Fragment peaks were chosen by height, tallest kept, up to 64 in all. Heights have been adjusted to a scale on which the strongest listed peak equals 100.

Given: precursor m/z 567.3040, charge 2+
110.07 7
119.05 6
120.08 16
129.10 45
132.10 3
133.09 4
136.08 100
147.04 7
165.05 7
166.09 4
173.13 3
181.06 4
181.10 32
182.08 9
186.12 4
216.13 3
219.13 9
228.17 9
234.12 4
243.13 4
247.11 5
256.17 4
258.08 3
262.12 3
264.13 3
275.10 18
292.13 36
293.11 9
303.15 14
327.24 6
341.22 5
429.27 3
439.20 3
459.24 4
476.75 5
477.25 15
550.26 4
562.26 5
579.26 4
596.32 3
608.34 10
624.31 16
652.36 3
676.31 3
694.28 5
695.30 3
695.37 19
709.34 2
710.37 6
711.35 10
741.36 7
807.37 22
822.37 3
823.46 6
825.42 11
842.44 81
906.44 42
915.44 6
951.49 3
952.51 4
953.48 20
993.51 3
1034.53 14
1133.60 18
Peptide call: VKVLDFEHF
Estimated probability: 99%
Competing matches: nothing close
Modified residues: none | Molecular formula: C55H80N12O14 | Monoisotopic mass: 1132.5917 Da | Precursor mass error: +1.5 ppm | Matched intensity: 22% | Cleavages seen: 7 of 8 | Species: Homo sapiens | Measured neutral mass: 1132.593 Da
Matched peaks:
110.07 7 immonium H
119.05 6 n/a
120.08 16 immonium F
129.10 45 n/a
132.10 3 n/a
133.09 4 n/a
136.08 100 n/a
147.04 7 n/a
165.05 7 n/a
166.09 4 y1
173.13 3 n/a
181.06 4 n/a
181.10 32 n/a
182.08 9 n/a
186.12 4 n/a
216.13 3 n/a
219.13 9 n/a
228.17 9 b2
234.12 4 n/a
243.13 4 n/a
247.11 5 n/a
256.17 4 n/a
258.08 3 n/a
262.12 3 n/a
264.13 3 n/a
275.10 18 n/a
292.13 36 n/a
293.11 9 n/a
303.15 14 y2
327.24 6 b3
341.22 5 n/a
429.27 3 n/a
439.20 3 n/a
459.24 4 n/a
476.75 5 n/a
477.25 15 n/a
550.26 4 n/a
562.26 5 n/a
579.26 4 y4
596.32 3 n/a
608.34 10 n/a
624.31 16 n/a
652.36 3 n/a
676.31 3 n/a
694.28 5 y5
695.30 3 n/a
695.37 19 n/a
709.34 2 n/a
710.37 6 n/a
711.35 10 n/a
741.36 7 n/a
807.37 22 y6
822.37 3 n/a
823.46 6 n/a
825.42 11 n/a
842.44 81 n/a
906.44 42 y7
915.44 6 n/a
951.49 3 b8-17
952.51 4 n/a
953.48 20 n/a
993.51 3 n/a
1034.53 14 y8
1133.60 18 prec
Likely co-fragmented peptide: YQFSKNFSL, 2+, precursor 567.29. Ions: y1 = 132.10, y2 = 219.13, b2 = 292.13, b3 = 439.20, y5 = 608.34, y6 = 695.37, y7 = 842.44, b7 = 915.44

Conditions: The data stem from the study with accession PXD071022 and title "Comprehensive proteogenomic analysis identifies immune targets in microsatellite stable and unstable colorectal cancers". Material from Homo sapiens was analysed. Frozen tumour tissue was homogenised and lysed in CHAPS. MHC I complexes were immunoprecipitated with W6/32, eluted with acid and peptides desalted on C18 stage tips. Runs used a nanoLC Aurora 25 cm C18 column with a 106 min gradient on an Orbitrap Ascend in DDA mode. Recorded for this sample: material: primary tumor tissue (colon); clinical group: colorectal adenocarcinoma; extract: HLA class I peptides (W6/32 immunoprecipitation). No protease step here; the peptides were measured undigested. The data come from Orbitrap Ascend.